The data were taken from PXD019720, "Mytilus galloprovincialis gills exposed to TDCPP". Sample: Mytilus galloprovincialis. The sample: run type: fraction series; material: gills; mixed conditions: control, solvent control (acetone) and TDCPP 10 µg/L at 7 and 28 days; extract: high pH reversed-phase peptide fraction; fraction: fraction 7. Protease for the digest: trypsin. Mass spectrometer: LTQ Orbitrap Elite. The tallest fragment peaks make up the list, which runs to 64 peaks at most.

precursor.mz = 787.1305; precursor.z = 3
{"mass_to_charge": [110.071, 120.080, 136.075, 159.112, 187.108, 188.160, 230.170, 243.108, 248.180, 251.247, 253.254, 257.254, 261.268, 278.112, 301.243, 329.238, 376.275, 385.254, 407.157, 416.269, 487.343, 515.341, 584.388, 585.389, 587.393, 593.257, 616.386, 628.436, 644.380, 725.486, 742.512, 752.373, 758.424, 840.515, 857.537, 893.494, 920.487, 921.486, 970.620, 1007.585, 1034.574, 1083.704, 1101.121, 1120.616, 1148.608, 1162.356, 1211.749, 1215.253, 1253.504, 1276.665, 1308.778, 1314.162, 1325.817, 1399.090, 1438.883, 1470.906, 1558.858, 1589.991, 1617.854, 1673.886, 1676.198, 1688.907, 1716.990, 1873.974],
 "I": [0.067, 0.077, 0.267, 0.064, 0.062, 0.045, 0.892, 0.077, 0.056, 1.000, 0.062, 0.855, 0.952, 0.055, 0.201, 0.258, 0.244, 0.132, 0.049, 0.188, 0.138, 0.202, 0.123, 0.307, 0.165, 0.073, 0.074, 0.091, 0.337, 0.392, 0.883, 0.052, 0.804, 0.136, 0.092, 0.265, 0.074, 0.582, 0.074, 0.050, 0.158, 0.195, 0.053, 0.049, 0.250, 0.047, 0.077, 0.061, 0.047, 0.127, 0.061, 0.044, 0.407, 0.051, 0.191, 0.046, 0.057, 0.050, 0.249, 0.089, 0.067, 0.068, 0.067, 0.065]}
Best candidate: [TMT6plex]-VSVENYLNQLLDPIRK[TMT6plex]
Confidence: very strong
Precursor mass error: +0.8 ppm; Explained intensity: 62%; Backbone bonds with an ion: 13 of 15; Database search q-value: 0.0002; Protein: Tyrosine--tRNA ligase (MGAL_10B057028, A0A8B6CQ86); Observed mass: 2358.370 Da; Order not shown by the fragments: P13-R15
Ions assigned: 136.075 = immonium Y, 159.112 = SV-CO internal, 187.108 = SV internal, 230.170 = whole tag, 243.108 = NQ internal, 278.112 = NY internal, 301.243 = a1, 329.238 = b1, 376.275 = y1, 407.157 = ENY internal, 416.269 = b2, 487.343 = a3, 515.341 = b3, 616.386 = a4, 628.436 = y3-NH3, 644.380 = b4, 725.486 = y4-NH3, 742.512 = y4, 758.424 = b5, 840.515 = y5-NH3, 857.537 = y5, 893.494 = a6, 921.486 = b6, 970.620 = y6, 1034.574 = b7, 1083.704 = y7, 1120.616 = a8, 1148.608 = b8, 1276.665 = b9, 1308.778 = y9-NH3, 1325.817 = y9, 1438.883 = y10, 1617.854 = b12